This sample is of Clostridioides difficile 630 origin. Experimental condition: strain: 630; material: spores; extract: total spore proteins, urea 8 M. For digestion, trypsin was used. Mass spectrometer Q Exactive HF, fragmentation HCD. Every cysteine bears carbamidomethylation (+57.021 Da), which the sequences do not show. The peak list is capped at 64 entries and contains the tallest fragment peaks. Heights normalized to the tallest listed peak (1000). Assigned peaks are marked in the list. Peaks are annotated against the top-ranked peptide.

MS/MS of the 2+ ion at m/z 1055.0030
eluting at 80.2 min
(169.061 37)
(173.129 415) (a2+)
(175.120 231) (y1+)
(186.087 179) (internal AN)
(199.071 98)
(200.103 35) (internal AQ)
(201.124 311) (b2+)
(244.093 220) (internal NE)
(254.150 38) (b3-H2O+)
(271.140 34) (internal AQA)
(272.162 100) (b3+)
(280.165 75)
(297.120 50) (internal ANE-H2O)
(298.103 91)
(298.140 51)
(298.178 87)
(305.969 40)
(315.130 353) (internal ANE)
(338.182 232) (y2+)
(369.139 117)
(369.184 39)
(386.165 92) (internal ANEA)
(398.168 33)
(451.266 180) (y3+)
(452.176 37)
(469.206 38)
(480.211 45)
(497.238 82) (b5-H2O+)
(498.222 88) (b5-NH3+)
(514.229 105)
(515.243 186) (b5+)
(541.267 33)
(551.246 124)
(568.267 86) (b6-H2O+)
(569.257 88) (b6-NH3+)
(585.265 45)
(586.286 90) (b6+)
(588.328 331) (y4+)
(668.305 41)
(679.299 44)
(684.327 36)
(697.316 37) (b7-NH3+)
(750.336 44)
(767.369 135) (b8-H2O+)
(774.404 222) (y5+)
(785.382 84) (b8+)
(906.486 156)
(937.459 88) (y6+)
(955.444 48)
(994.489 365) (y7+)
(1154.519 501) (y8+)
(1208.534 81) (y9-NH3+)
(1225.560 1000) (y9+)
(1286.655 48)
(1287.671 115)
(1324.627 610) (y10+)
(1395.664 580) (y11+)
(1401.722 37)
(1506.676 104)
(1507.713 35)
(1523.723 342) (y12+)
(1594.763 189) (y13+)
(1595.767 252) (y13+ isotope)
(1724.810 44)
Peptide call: TVANEAQAVACGYWHLYR - 0.99
Modified residues: only the fixed ones | Theoretical neutral mass: 2107.9898 Da | Precursor mass error: +0.8 ppm | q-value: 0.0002 | Protein: Pyruvate:ferredoxin oxidoreductase (pfo, Q183B6) | Location: 1094-1111 | Protein's organism: Clostridioides difficile | Precursor neutral mass: 2107.991 Da